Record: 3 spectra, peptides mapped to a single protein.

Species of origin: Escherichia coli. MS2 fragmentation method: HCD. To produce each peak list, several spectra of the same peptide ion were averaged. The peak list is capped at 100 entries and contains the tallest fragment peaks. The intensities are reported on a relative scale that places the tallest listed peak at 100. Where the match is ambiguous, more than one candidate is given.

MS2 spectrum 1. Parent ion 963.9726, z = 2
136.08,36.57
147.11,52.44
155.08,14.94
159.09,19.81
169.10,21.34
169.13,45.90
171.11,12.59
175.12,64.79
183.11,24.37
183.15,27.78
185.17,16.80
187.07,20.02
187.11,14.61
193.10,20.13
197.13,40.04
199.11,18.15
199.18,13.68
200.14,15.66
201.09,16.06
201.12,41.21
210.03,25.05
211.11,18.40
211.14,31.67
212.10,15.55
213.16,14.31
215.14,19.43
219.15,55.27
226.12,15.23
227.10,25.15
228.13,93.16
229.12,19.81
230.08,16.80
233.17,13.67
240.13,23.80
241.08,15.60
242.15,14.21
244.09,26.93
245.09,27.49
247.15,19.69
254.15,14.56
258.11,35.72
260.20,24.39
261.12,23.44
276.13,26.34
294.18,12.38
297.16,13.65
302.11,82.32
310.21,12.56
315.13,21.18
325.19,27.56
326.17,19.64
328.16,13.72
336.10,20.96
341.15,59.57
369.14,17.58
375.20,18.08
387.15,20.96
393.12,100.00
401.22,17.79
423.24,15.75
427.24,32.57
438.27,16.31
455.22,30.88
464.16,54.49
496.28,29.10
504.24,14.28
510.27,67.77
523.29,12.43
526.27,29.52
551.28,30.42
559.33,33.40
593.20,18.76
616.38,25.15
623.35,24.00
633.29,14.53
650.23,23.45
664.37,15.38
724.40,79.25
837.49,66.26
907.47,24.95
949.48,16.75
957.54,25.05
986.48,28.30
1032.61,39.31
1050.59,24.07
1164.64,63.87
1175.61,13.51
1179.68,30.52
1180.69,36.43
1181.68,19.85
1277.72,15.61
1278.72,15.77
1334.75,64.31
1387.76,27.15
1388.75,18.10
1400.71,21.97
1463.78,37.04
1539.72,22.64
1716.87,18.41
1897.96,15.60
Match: [+27.9949]-FC[+57.0215]GAEGLNNVITLSTFR
Estimated confidence: 0.99
Annotated peaks: y1 (175.12); int(GAE) (258.11); int(GAEG) (315.13); int(NNV) (328.16); b2 (336.10); b3 (393.12); y3 (423.24); b4 (464.16); y4 (510.27); b5 (593.20); y5 (623.35); b6 (650.23); y6 (724.40); y7 (837.49); y9 (1050.59); y10 (1164.64); y11 (1277.72); y11 iso1 (1278.72); y12 (1334.75); y13 (1463.78)

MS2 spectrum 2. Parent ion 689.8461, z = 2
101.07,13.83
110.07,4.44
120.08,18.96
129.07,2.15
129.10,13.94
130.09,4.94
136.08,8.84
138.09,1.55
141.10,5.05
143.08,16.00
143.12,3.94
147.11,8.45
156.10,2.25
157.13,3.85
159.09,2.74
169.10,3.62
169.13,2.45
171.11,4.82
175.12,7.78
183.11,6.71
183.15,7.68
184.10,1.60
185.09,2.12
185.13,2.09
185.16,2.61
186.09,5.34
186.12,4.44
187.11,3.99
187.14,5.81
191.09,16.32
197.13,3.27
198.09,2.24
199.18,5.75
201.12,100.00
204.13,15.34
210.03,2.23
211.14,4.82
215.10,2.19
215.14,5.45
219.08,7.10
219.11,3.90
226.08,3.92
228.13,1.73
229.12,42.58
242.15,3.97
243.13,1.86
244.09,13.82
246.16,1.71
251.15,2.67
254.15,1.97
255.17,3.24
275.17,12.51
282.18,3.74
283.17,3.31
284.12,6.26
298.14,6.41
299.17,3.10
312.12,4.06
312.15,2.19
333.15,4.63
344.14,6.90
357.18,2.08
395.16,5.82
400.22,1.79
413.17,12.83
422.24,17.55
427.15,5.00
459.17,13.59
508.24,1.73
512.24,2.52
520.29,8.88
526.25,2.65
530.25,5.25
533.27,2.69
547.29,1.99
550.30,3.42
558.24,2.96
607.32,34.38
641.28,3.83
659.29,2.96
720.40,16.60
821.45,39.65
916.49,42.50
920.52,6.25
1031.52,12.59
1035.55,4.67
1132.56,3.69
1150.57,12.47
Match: DLS[+27.9949]DVTLGQFAGK
Estimated confidence: 0.99
Annotated peaks: Q immonium (101.07); F immonium (120.08); int(AG) (129.07); y1-H2O (129.10); y1-NH3 (130.09); int(LG-CO) (143.12); y1 (147.11); int(LG) (171.11); int(GQ) (186.09); y2-H2O (186.12); y2-NH3 (187.11); int(TL-CO) (187.14); int(TL-H2O) (197.13); a2 (201.12); y2 (204.13); int(DV) (215.10); int(TL) (215.14); int(FA) (219.11); b2 (229.12); y3 (275.17); int(LGQ) (299.17); int(GQF) (333.15); b3 (344.14); int(TLGQ) (400.22); y4 (422.24); b4 (459.17); a5 (530.25); y5-NH3 (533.27); y5 (550.30); b5 (558.24); y6 (607.32); b6-H2O (641.28); b6 (659.29); y7 (720.40); y8 (821.45); y9 (920.52); y10 (1035.55); y11-H2O (1132.56); y11 (1150.57)

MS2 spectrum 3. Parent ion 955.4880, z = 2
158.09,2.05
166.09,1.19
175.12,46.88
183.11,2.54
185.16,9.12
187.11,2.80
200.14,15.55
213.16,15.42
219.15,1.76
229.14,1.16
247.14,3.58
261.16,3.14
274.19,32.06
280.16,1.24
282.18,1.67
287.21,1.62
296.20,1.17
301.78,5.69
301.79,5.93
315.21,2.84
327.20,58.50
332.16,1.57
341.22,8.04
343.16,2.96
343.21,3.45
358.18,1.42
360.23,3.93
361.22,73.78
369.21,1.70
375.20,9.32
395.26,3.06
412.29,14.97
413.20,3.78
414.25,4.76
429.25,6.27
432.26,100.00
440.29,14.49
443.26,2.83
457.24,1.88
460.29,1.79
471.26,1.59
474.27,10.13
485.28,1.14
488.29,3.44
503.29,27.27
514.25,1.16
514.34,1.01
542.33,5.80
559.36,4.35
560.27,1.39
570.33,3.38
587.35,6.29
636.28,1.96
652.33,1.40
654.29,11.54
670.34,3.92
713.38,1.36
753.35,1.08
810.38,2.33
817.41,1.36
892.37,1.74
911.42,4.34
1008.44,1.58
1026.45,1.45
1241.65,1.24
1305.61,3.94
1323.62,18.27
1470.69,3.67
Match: VLNIFPSIDTGVC[+47.9847]AASVR
Estimated confidence: 0.99
Annotated peaks: y1-NH3 (158.09); y1 (175.12); a2 (185.16); int(SV) (187.11); b2 (213.16); int(IF) (261.16); y2 (274.19); b3 (327.20); int(FPS) (332.16); int(LNI) (341.22); y3-H2O (343.21); y3 (361.22); int(NIF) (375.20); a4 (412.29); int(PSID) (413.20); y4-H2O (414.25); y4 (432.26); b4 (440.29); y5-H2O (485.28); int(LNIF) (488.29); y5 (503.29); int(PSIDT) (514.25); a5 (559.36); b5-NH3 (570.33); b5 (587.35); y6-H2O (636.28); y6 (654.29); y7 (753.35); y8 (810.38); y9 (911.42); y10-H2O (1008.44); y10 (1026.45); y13-H2O (1305.61); y13 (1323.62); y14 (1470.69)

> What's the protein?
Thiol peroxidase (tpx, P0A862).

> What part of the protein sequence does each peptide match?
DLSDVTLGQFAGK (34-46), VLNIFPSIDTGVCAASVR (49-66), FCGAEGLNNVITLSTFR (94-110).

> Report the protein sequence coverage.
Residue count: 48 covered of 168 total (29%).